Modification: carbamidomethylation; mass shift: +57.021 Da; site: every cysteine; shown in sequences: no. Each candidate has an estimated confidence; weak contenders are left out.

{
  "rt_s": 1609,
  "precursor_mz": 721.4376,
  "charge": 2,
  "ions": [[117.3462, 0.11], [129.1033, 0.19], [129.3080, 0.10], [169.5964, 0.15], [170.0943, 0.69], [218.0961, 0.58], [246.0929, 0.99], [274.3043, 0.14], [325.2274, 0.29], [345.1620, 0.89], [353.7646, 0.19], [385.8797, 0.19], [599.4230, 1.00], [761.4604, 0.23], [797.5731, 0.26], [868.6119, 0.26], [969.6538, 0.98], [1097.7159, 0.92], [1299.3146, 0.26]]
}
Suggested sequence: NMVQTAVVPVKKK - 99%
Modified residues: none | Molecular formula: C64H116N18O17S | Calculated monoisotopic mass: 1440.8487 Da | Precursor error: +8.3 ppm | Cleavages seen: 6 of 12 | Protein match: Nuclear inhibitor of protein phosphatase 1 (PPP1R8, Q12972) | Organism: Homo sapiens | Neutral mass: 1440.861 Da | Residues the ladder does not order: N1-M2, P9-K13
Peak identities: y1-18 at 129.1033, a2 at 218.0961, b2 at 246.0929, int. PVK at 325.2274, b3 at 345.1620, y5 at 599.4230, y7 at 797.5731, y8 at 868.6119, y9 at 969.6538, y10 at 1097.7159

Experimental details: Organism(s): Homo sapiens. Cleavage enzyme: trypsin. Fragmentation | HCD.